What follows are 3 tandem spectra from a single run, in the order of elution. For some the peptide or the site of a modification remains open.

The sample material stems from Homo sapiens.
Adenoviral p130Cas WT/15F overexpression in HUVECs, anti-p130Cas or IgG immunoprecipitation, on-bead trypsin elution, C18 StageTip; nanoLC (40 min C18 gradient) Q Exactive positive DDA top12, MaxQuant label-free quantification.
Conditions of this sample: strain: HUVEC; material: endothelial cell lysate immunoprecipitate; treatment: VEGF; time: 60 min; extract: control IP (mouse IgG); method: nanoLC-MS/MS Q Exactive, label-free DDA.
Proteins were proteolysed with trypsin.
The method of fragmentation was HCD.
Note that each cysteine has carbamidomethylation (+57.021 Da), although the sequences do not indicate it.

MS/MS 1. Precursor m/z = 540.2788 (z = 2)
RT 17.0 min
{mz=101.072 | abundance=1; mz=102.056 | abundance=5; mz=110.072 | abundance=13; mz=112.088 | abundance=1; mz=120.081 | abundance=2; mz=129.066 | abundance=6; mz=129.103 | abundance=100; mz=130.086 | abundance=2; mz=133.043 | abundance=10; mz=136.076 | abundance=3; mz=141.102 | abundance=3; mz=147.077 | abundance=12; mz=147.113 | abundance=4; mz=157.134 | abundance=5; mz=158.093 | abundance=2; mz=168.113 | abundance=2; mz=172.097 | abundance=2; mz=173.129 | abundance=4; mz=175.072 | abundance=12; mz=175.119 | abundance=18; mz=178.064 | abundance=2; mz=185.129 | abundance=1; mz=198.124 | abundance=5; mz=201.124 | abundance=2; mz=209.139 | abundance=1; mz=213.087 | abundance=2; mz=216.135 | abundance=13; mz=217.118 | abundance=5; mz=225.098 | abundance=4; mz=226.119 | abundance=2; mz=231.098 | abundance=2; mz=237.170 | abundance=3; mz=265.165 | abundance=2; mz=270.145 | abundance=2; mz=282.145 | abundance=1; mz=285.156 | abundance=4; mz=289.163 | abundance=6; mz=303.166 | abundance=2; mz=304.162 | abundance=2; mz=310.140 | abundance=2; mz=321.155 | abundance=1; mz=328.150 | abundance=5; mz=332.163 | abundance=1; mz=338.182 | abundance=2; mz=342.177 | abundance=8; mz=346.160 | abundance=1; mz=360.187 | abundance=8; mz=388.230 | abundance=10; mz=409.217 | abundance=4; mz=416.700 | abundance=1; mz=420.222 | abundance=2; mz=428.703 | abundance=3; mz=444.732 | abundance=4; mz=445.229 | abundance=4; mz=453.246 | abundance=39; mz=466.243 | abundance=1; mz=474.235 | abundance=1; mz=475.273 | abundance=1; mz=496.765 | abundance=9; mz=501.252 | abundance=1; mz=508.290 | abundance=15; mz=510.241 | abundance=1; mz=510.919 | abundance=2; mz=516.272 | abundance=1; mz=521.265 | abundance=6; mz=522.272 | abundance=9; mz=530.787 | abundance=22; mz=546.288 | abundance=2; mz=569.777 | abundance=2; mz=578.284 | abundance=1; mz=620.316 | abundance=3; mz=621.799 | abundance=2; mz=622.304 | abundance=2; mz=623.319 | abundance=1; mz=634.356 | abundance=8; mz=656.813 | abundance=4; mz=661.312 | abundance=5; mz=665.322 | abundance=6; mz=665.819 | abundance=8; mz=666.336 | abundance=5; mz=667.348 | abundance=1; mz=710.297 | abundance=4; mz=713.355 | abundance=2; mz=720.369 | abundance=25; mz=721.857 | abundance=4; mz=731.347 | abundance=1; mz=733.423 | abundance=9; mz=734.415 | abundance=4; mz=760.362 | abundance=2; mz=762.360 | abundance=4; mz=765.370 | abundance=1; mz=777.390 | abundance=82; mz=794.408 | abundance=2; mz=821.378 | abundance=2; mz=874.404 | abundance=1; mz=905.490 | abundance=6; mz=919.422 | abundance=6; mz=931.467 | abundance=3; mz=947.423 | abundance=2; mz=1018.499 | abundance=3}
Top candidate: SSKGPDVAYR - high
Matched intensity: 43% | Backbone bonds with an ion: 9 of 9
Matched peaks:
y_7: 777.390
y_8²⁺: 453.246
y_6: 720.369
y_1: 175.119
y_4: 508.290
internal SK: 216.135
a_2: 147.077
b_2: 175.072
y_9²⁺: 496.765
b_4-H2O: 342.177
b_4: 360.187
y_8: 905.490
internal SK-H2O: 198.124
y_3: 409.217
b_3-H2O: 285.156
y_8-NH3²⁺: 444.732
imm. Y: 136.076
y_2: 338.182
b_3: 303.166
internal PD: 213.087
y_7-NH3: 760.362
y_1-NH3: 158.093
y_5: 623.319
imm. R-NH3: 112.088
y_2-NH3: 321.155

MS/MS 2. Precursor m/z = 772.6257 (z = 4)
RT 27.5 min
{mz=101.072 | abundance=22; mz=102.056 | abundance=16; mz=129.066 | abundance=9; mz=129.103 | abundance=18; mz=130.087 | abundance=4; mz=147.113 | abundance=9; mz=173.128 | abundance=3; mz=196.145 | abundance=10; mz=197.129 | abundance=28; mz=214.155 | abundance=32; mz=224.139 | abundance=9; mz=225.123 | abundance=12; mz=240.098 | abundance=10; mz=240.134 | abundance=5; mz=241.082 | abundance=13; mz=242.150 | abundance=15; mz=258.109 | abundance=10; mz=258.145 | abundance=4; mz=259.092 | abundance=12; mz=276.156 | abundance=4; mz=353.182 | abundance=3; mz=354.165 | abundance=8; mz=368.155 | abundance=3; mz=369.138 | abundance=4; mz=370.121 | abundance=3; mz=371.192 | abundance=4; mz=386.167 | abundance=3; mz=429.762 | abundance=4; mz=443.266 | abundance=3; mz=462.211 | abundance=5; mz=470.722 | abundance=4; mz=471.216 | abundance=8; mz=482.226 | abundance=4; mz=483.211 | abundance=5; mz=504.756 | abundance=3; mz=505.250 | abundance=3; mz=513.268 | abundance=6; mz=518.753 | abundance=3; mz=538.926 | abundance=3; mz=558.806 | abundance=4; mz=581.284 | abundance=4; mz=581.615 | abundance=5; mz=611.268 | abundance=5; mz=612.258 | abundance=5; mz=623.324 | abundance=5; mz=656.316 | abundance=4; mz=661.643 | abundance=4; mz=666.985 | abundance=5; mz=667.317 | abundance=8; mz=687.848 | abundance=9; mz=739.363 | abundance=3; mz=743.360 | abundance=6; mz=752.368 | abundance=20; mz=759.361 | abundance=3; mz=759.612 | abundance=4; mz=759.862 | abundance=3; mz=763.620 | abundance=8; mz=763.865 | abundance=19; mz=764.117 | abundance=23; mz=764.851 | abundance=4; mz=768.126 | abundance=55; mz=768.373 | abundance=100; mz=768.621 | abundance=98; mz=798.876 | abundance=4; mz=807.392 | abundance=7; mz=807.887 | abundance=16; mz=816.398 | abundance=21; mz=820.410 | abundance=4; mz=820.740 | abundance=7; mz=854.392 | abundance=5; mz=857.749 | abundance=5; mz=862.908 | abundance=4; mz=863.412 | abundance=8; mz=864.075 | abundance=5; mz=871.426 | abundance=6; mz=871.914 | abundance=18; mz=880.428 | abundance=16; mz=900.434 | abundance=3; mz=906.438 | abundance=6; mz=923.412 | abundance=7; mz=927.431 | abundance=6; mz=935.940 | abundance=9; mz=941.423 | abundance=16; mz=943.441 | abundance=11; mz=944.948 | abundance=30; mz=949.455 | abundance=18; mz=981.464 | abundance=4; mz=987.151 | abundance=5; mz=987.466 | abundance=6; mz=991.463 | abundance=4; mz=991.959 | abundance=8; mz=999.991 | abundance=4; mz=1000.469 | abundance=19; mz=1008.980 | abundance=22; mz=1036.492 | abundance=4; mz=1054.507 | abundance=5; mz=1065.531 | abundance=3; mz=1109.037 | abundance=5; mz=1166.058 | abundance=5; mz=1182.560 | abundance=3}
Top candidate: QLEEEKNSLQEQQEEEEEARKNLEK - high
Matched intensity: 76% | Backbone bonds with an ion: 19 of 24
Matched peaks:
precursor-NH3⁴⁺: 768.373
precursor-NH3⁴⁺ isotope: 768.621
precursor-H2O⁴⁺: 768.126
a_2: 214.155
y_15²⁺: 944.948
a_1: 101.072
y_16²⁺: 1008.980
y_13²⁺: 816.398
y_12²⁺: 752.368
y_16-NH3²⁺: 1000.469
y_1-H2O: 129.103
y_23³⁺: 949.455
y_14-NH3²⁺: 871.914
y_13-NH3²⁺: 807.887
b_8-NH3: 941.423
imm. E: 102.056
y_14²⁺: 880.428
b_2: 242.150
internal EE-H2O: 241.082
b_2-NH3: 225.123
internal EE: 259.092
internal QE: 258.109
internal QE-H2O: 240.098
y_15-H2O²⁺: 935.940
b_2-H2O: 224.139
y_11²⁺: 687.848
y_1: 147.113
y_21³⁺: 863.412
b_3-NH3: 354.165
b_8-NH3²⁺: 471.216
y_13-H2O²⁺: 807.392
y_20³⁺ isotope: 820.740
y_22³⁺: 906.438
b_7: 871.426
y_12-H2O²⁺: 743.360
b_7-NH3: 854.392
b_5-H2O: 611.268
y_10²⁺: 623.324
b_5-NH3: 612.258
b_9-NH3: 1054.507
y_18²⁺: 1109.037
y_19²⁺: 1166.058
b_4-NH3: 483.211
y_24³⁺: 987.151
y_1-NH3: 130.087
y_7²⁺: 429.762
y_2-H2O: 258.145
b_3: 371.192
b_8-H2O²⁺: 470.722
b_4-H2O: 482.226
y_20³⁺: 820.410
y_9²⁺: 558.806
y_2: 276.156
b_3-H2O: 353.182
b_6-H2O: 739.363
y_17²⁺: 1065.531
internal QEQ-H2O: 368.155
internal QEQ: 386.167
b_10-NH3: 1182.560

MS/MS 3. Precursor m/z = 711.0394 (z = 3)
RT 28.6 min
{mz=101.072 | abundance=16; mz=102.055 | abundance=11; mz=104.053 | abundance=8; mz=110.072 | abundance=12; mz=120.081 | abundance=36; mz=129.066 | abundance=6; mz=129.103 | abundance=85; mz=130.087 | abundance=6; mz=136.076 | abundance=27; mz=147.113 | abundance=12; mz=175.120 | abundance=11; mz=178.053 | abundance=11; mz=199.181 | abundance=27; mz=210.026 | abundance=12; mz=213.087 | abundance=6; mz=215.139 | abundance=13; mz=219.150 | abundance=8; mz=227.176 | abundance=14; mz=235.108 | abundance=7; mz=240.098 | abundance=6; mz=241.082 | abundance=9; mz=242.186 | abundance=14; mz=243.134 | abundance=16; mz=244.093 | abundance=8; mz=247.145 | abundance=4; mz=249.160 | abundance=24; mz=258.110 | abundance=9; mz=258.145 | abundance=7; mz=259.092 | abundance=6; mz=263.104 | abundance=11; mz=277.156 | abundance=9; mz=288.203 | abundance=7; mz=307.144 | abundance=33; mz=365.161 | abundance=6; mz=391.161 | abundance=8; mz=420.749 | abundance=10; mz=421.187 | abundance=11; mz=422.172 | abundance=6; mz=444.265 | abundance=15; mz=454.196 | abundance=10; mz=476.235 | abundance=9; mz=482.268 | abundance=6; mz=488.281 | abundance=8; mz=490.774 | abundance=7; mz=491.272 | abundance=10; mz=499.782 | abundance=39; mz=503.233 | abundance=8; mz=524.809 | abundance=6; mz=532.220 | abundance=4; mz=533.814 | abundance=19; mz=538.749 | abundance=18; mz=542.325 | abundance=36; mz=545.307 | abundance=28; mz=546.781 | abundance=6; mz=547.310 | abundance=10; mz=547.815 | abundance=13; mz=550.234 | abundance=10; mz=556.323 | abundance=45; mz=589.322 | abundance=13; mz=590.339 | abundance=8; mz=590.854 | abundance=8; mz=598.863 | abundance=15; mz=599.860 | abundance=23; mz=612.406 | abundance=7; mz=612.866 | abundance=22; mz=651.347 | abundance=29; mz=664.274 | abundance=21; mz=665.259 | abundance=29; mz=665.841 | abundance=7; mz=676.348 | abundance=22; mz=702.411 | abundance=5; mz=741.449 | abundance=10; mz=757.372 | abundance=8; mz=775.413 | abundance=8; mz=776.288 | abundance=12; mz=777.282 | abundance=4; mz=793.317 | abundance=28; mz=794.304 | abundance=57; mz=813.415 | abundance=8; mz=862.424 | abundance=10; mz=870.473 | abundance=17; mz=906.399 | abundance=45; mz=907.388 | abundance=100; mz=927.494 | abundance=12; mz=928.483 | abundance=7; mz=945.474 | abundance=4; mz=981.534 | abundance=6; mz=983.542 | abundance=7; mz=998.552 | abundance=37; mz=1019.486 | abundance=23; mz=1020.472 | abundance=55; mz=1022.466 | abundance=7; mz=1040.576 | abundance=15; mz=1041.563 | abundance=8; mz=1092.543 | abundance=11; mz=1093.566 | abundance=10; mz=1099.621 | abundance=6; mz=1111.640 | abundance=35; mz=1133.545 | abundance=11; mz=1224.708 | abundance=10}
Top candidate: LKKLEEEQIILEDQ[Deamidated]NCK - low; alternatively LKKLEEEQIILEDQN[Deamidated]CK - low
These differ only in where the modification sits.
Matched peaks for the leading candidate:
y_7: 907.388
y_1-H2O: 129.103
y_6: 794.304
y_8: 1020.472
b_9²⁺: 556.323
b_8²⁺: 499.782
b_8: 998.552
b_9: 1111.640
y_2: 307.144
y_5: 665.259
b_10²⁺: 612.866
imm. Q: 101.072
b_2: 242.186
b_9-NH3²⁺: 547.815
y_1: 147.113
y_6-H2O: 776.288
imm. E: 102.055
y_3: 421.187
y_9: 1133.545
b_10: 1224.708
b_9-H2O²⁺: 547.310
b_6: 741.449
b_8-NH3²⁺: 491.272
y_4: 550.234
y_7²⁺: 454.196
b_5: 612.406
b_8-H2O²⁺: 490.774
y_1-NH3: 130.087
b_8-NH3: 981.534
y_4-H2O: 532.220
y_6-NH3: 777.282
y_15²⁺: 945.474